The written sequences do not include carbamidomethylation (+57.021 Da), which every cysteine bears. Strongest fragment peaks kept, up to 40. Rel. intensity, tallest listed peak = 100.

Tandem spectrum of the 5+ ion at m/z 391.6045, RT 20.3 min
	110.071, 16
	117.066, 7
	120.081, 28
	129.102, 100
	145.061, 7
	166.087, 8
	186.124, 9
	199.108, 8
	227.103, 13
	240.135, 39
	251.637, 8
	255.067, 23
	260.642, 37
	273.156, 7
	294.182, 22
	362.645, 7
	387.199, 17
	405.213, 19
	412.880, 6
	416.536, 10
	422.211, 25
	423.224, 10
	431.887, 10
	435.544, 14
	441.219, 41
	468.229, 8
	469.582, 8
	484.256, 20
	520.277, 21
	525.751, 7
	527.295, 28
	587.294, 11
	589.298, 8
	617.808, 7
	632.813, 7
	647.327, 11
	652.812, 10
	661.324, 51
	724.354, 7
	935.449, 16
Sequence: SGKNPNHFRPEGLPEKF
Reliability: very strong
Could also be: none in contention
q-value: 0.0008 | Protein match: Serum amyloid A-4 protein (Saa4, P31532) | Species: Mus musculus | Neutral mass: 1952.986 Da
Interpreted peaks:
	110.071, 16 <Imm-H>
	117.066, 7 <a2>
	120.081, 28 <Imm-F>
	129.102, 100 <unassigned>
	145.061, 7 <b2>
	166.087, 8 <y1>
	186.124, 9 <internal GK>
	199.108, 8 <internal PE-CO>
	227.103, 13 <internal PE>
	240.135, 39 <unassigned>
	251.637, 8 <y4-H2O²⁺>
	255.067, 23 <unassigned>
	260.642, 37 <y4²⁺>
	273.156, 7 <b3>
	294.182, 22 <y2>
	362.645, 7 <unassigned>
	387.199, 17 <b4>
	405.213, 19 <y3-H2O>
	412.880, 6 <unassigned>
	416.536, 10 <unassigned>
	422.211, 25 <b11³⁺>
	423.224, 10 <y3>
	431.887, 10 <unassigned>
	435.544, 14 <unassigned>
	441.219, 41 <b12³⁺>
	468.229, 8 <unassigned>
	469.582, 8 <unassigned>
	484.256, 20 <b5>
	520.277, 21 <y4>
	525.751, 7 <unassigned>
	527.295, 28 <unassigned>
	587.294, 11 <unassigned>
	589.298, 8 <unassigned>
	617.808, 7 <unassigned>
	632.813, 7 <b11²⁺>
	647.327, 11 <unassigned>
	652.812, 10 <b12-NH3²⁺>
	661.324, 51 <b12²⁺>
	724.354, 7 <unassigned>
	935.449, 16 <unassigned>

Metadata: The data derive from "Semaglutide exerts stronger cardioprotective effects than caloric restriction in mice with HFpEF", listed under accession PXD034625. In terms of species, the sample is from Mus musculus. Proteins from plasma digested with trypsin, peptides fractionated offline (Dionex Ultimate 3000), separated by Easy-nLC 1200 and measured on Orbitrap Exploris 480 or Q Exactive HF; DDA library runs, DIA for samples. Digestion of the proteins employed trypsin. Fragmentation was carried out by HCD.